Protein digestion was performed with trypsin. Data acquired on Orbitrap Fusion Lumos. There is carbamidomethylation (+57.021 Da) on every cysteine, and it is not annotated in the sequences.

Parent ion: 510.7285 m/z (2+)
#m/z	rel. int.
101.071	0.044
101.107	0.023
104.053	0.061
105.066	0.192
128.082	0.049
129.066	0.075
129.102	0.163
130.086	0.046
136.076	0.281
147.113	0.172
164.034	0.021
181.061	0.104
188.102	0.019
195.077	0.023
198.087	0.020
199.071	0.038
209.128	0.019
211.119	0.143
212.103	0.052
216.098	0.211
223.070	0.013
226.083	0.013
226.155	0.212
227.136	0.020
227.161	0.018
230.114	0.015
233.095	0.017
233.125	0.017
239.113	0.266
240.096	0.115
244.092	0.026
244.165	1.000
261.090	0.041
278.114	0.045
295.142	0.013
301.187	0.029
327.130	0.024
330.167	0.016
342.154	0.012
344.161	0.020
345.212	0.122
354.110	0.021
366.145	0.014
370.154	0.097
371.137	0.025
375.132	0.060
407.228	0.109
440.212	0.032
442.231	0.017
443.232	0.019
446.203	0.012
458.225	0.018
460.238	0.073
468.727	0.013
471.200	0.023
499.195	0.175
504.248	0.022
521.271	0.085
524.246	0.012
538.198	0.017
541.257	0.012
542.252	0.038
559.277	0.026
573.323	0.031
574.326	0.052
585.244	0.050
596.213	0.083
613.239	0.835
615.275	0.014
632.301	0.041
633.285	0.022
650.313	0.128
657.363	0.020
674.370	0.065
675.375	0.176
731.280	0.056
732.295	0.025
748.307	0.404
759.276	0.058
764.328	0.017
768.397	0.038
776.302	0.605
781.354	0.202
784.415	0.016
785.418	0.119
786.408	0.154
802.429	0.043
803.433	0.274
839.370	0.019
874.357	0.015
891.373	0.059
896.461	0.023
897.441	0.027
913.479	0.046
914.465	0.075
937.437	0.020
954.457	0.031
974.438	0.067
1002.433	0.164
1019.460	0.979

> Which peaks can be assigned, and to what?
y1 = 147.11 | y2 = 244.17 | y3 = 407.23 | y4 = 521.27 | y5 = 650.31 | y6 = 781.35 | b2 = 240.10 | b3 = 371.14 | y1-H2O = 129.10 | y1-NH3 = 130.09 | y2-H2O = 226.16 | y2-NH3 = 227.14 | y4-NH3 = 504.25 | y5-H2O = 632.30 | y5-NH3 = 633.29 | y6-NH3 = 764.33 | y7-H2O^2+ = 446.20 | b2-NH3 = 223.07 | b3-NH3 = 354.11 | b5-H2O = 596.21 | b6-H2O = 759.28 | a2 = 212.10 | MEN internal = 375.13 | MENY internal = 538.20 | immonium Q = 101.07 | immonium K = 101.11 | immonium M = 104.05 | immonium Y = 136.08

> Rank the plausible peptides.
[Gln->pyro-Glu]-QQMENYPK
Certainty: near certain

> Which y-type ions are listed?
y1, y2, y3, y4, y5 and y6.

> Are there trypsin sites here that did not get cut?
No missed cleavages.

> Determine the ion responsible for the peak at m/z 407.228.
That peak, m/z 407.228, is y3: the last 3 residues (YPK), charge 1+.